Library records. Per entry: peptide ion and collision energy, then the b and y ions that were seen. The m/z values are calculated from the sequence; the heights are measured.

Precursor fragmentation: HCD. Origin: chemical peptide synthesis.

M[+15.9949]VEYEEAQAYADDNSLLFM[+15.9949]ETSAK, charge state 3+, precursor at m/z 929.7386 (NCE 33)
147.11 [100] y1
942.46 [53] y8
797.30 [31] b6
829.38 [30] y7
376.15 [27] b3
247.11 [22] b2

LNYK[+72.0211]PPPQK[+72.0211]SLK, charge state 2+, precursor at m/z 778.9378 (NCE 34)
966.56 [100] y8
869.51 [33] y7
228.13 [30] b2
772.46 [17] y6
391.20 [13] b3
483.78 [10] y8++
1166.68 [4] y9
435.26 [4] y7++
547.34 [3] y4
591.31 [2] b4
147.11 [2] y1
347.23 [2] y3
386.73 [1] y6++
583.84 [1] y9++
675.40 [1] y5
1329.74 [1] y10
260.20 [1] y2
722.40 [1] y11++

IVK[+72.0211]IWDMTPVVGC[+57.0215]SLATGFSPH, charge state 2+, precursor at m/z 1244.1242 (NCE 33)
413.28 [100] b3
253.13 [31] y2
156.08 [21] y1
645.30 [19] y6
716.34 [17] y7
526.36 [11] b4
544.25 [9] y5
340.16 [8] y3
213.16 [8] b2
829.42 [7] y8
1133.50 [6] y11
916.45 [5] y9
712.44 [4] b5
487.23 [3] y4
827.47 [3] b6

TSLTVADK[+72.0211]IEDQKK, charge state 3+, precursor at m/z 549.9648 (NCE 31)
147.11 [100] y1
189.09 [76] b2
673.86 [59] y11++
1146.60 [56] y9
760.42 [46] y6
518.29 [44] y4
647.34 [38] y5
573.80 [33] y9++
302.17 [31] b3
1075.56 [25] y8
623.34 [21] y10++
773.92 [19] y13++
275.21 [19] y2
960.54 [19] y7
538.29 [18] y8++
565.80 [14] b10++
480.77 [9] y7++
380.71 [5] y6++
1245.67 [3] y10
730.40 [2] y12++

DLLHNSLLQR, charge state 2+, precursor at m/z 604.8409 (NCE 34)
730.42 [100] y6
434.24 [73] y7++
867.48 [72] y7
229.12 [39] b2
175.12 [37] y1
616.38 [36] y5
490.79 [15] y8++
980.56 [14] y8
416.26 [9] y3
479.26 [8] b4
529.35 [8] y4
303.18 [6] y2
680.34 [5] b6
593.30 [5] b5
547.33 [4] y9++
906.50 [4] b8
793.42 [3] b7
297.16 [2] b5++

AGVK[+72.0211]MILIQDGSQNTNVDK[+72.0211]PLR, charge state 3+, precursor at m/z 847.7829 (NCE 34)
385.26 [100] y3
585.37 [82] y4
700.40 [67] y5
1128.60 [48] y9
913.51 [47] y7
175.12 [46] y1
785.46 [41] b7
672.37 [41] b6
1014.56 [40] y8
559.29 [31] b5
428.25 [30] b4
799.47 [29] y6
1515.74 [12] y13
898.54 [11] b8
1400.71 [11] y12
1256.66 [11] y10
228.13 [9] b3
288.20 [7] y2
1643.80 [5] y14
1343.69 [5] y11
129.07 [3] b2

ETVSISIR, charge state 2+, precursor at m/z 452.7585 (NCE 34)
175.12 [100] y1
488.32 [69] y4
375.24 [57] y3
417.20 [23] b4
775.47 [21] y7
575.35 [11] y5
330.17 [9] b3
288.20 [4] y2
231.10 [1] b2